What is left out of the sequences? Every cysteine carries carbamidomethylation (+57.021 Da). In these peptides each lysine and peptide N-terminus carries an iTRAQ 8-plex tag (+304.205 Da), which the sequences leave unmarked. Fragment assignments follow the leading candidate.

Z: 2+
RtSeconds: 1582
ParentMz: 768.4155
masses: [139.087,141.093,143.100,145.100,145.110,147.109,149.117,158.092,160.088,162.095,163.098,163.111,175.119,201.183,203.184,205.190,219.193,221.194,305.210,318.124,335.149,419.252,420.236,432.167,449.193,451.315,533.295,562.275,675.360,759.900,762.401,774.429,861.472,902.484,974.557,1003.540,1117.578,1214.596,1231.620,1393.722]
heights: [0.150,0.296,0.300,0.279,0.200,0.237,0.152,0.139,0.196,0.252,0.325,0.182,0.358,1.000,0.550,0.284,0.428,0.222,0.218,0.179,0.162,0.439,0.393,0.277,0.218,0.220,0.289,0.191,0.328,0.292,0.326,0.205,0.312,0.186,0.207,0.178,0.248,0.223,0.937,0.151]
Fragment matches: 419.252 b_1 | 175.119 y_1 | 675.360 y_5 | 762.401 b_4 | 861.472 b_5 | 759.900 parent-NH3^2 | 533.295 b_2 | 432.167 y_3-NH3 | 1117.578 y_9 | 449.193 y_3 | 305.210 cleaved tag | 974.557 b_6 | 774.429 y_6 | 562.275 y_4 | 902.484 y_7 | 318.124 y_2-NH3 | 1003.540 y_8 | 335.149 y_2 | 158.092 y_1-NH3
Leading candidate: NNTQVLINCR - 99%
Species: Homo sapiens
Measured neutral mass: 1534.816 Da
Order not shown by the fragments: none

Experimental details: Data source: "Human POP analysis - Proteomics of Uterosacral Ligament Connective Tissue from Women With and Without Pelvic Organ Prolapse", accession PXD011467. Biological source: Homo sapiens. The sample: material: uterosacral ligament connective tissue. The proteins had been digested by trypsin. The measurements were made on Q Exactive.